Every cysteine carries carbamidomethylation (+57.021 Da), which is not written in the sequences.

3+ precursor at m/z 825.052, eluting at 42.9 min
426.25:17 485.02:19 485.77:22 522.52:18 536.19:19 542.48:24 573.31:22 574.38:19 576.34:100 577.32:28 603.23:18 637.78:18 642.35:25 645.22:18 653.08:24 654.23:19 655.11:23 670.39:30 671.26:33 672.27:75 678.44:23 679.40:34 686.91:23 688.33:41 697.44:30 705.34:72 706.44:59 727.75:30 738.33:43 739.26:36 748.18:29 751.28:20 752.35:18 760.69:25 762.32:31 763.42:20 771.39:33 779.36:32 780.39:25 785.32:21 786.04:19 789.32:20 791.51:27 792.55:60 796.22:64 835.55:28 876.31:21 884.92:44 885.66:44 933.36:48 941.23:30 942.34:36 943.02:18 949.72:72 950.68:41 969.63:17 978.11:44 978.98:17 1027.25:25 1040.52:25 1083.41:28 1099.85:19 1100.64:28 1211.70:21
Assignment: DSTRLPDANLQAEEEVEGNETR
Est. probability: 99%
Mods: none; Molecular formula: C99H161N31O43; Monoisotopic mass: 2472.1365 Da; Bond coverage: 12 of 21; Source protein: SAM domain-containing protein (TCDM_00291, V5C230); Taxon: Trypanosoma cruzi; Order not fixed by the main ion series: D1-L5, A8-N9, A12-E14, N19-E20, T21-R22
Peak labels: 485.77 b9(2+) | 542.48 b10(2+) | 573.31 b5 | 576.34 y5 | 577.32 y5 iso1 | 670.39 b6 | 705.34 y6 | 785.32 b7 | 835.55 b15(2+) | 884.92 b16(2+) | 933.36 y8 | 949.72 b17(2+) | 978.11 b18(2+) | 1083.41 b10 | 1099.85 b20(2+) | 1211.70 b11

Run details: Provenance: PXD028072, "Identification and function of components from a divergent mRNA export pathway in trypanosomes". Origin (species): Trypanosoma cruzi Dm28c. Experimental condition: strain: Dm28c; genotype: wild type. Proteolytic enzyme: trypsin. Which instrument? LTQ Orbitrap XL ETD. Expect fragment mass errors of up to 0.5 m/z.